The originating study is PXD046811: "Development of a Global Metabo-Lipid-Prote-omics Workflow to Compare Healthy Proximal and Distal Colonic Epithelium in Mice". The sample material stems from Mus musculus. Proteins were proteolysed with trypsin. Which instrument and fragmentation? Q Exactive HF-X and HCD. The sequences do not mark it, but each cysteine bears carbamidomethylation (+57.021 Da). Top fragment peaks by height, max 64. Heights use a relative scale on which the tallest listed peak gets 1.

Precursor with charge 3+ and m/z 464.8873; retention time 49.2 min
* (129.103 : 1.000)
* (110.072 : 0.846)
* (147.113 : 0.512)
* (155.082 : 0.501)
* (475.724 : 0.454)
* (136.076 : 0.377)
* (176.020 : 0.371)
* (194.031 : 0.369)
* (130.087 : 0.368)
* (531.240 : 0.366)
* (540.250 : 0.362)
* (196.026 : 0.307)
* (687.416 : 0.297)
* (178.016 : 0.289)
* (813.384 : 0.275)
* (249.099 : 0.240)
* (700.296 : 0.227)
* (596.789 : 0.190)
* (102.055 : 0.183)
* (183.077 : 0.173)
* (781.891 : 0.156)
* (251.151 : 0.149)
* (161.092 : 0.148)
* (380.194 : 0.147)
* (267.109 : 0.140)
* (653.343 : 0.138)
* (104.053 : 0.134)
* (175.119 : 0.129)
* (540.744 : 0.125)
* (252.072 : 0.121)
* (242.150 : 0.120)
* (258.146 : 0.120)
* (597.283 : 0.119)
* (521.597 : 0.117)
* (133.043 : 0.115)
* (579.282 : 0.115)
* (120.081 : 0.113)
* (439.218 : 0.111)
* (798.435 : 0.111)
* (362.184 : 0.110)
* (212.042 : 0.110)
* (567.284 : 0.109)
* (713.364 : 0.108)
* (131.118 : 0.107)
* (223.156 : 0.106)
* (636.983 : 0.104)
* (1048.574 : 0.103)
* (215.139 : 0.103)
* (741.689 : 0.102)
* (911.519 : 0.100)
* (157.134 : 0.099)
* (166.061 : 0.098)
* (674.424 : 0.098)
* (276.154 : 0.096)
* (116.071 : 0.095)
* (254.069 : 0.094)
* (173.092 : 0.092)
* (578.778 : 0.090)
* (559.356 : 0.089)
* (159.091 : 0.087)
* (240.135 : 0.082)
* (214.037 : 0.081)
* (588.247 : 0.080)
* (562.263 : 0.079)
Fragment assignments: y(1) +K at 147.113; y(2) +E at 276.154; y(3) +Y at 439.218; y(5) +CT at 700.296; y(6) +L at 813.384; y(7)^2 +H at 475.724; y(8)^2 +E at 540.250; y(9)^2 +L at 596.789; y(1)-H2O at 129.103; y(1)-NH3 at 130.087; y(2)-H2O at 258.146; y(8)-H2O^2 at 531.240; b(2)-H2O at 183.077; b(5)-H2O at 562.263; a(1) at 102.055; a(2) at 173.092; int LEH-H2O at 362.184; int LEH at 380.194; immonium H at 110.072; immonium C(cam) at 133.043; immonium Y at 136.076
Candidates, best first:
  EALEHLCTYEK - 0.99
Modified residues: only the fixed ones
Formula: C60H93N15O21S
Monoisotopic mass: 1391.6391 Da
Mass error: +0.7 ppm
Taxon: Mus musculus